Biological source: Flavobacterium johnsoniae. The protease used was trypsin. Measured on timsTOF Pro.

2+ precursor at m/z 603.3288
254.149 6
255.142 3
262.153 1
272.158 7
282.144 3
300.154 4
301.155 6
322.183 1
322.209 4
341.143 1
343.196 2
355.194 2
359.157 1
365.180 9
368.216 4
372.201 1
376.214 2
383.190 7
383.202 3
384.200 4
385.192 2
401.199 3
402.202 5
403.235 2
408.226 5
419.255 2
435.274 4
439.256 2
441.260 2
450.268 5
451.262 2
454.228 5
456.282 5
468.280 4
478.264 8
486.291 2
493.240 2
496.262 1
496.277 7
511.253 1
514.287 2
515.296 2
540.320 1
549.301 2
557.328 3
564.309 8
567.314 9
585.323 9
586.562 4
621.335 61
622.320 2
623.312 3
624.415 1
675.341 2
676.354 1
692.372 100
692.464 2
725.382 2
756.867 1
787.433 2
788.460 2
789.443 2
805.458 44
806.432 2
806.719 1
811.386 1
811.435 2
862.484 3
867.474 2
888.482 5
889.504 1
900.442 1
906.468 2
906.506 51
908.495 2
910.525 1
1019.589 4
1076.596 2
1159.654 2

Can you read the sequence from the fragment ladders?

The precursor appears at m/z 603.3288 with charge 2+; its neutral mass is 1204.643 Da.

y ions read from the C-terminal end; the starting point is water plus a proton (19.018):
y2 322.183: +303.165 = a gap consistent with F + R
y3 435.274: +113.091 = L/I
y4 564.309: +129.035 = E
y5 621.335: +57.026 = G
y6 692.372: +71.037 = A
y7 805.458: +113.086 = L/I
y8 906.506: +101.048 = T
y9 1019.589: +113.083 = L/I
y10 1076.596: +57.007 = G
The last y ion falls 129.05 short of MH+, which corresponds to E

The b series is read from the N-terminus and starts from a proton (1.007):
b? 300.154: +299.147 = a gap consistent with L/I + W
b? 401.199: +101.045 = T
b? 514.287: +113.088 = L/I
b? 585.323: +71.036 = A

Combined: EGLTLAGEL<303.165>. These steps give only the mass of each gap. L = Leu or Ile.

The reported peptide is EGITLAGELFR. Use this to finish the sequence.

The gap of 303.165 is FR, calculated 303.170.
Calculated mass 1204.645 Da; observed 1204.643 Da.

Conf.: 99%
Interpreted peaks: y2 at 322.18; y3 at 435.27; y4 at 564.31; y5 at 621.34; y6 at 692.37; y7 at 805.46; y7^2+ at 403.24; y8 at 906.51; y9 at 1019.59; y10 at 1076.60; b3 at 300.15; b4 at 401.20; b5 at 514.29; b6 at 585.32; y6-NH3 at 675.34; y7-H2O at 787.43; y8-H2O at 888.48; b3-H2O at 282.14; b4-H2O at 383.19; b5-H2O at 496.28; b6-H2O at 567.31; a3 at 272.16; a5 at 486.29; a6 at 557.33; int TLAG at 343.20